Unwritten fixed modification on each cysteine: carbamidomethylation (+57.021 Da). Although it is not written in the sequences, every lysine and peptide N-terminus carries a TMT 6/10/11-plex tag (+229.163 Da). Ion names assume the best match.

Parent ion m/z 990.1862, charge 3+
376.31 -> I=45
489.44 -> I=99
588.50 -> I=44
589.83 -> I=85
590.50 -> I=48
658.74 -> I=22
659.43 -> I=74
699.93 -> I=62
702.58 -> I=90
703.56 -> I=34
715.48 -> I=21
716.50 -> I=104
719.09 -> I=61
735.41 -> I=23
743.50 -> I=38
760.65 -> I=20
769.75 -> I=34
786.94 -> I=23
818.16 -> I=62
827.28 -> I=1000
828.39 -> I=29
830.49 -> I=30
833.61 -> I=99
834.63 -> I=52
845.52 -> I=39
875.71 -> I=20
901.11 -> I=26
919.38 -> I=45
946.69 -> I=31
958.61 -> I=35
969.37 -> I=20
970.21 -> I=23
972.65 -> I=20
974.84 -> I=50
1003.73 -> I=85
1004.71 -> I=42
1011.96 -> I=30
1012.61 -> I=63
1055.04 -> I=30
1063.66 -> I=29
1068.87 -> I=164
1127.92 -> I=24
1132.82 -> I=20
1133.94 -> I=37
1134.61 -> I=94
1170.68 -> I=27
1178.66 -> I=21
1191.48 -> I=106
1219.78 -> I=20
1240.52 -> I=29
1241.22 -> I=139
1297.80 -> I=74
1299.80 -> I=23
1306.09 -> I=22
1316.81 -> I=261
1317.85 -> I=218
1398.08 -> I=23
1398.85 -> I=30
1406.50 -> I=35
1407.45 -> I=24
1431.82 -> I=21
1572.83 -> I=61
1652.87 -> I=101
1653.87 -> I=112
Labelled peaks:
376.31	y1
489.44	y2
588.50	y3
702.58	y4
833.61	y5
946.69	y6
1003.73	y7
1132.82	y8
1219.78	y9
1316.81	y10
1431.82	y11
1063.66	b5
1178.66	b6
589.83	b6++
719.09	b8++
1652.87	b10
827.28	b10++
875.71	b11++
1011.96	b14++
1068.87	b15++
1191.48	b17++
1299.80	y10-NH3
716.50	b2 or y11++
703.56	y4 M+1
834.63	y5 M+1
1004.71	y7 M+1
1317.85	y10 M+1
1653.87	b10 M+1
Suggested sequence: EKPSYDT[Formyl]ETDPSEGLMNVLK
Match confidence: low, 45%
Other candidates: EKPSYDTET[Formyl]DPSEGLMNVLK - low, 40%
The fragments leave the site open.
Precursor neutral mass: 2967.537 Da

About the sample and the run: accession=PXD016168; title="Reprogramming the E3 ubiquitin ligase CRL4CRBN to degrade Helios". The sample comes from Homo sapiens. Experimental condition: run type: fraction series; strain: Jurkat; material: cells; health: T-cell acute lymphoblastic leukemia cell line; time: 4 hours; tmt channels: vehicle (DMSO) x3, ALV1 1 µM, ALV2 1 µM; fraction: 16. The digesting enzyme was trypsin. The mass spectrometer used was Orbitrap Fusion Lumos, with CID as the fragmentation method. MS2 resolution: low (0.5 m/z tolerance).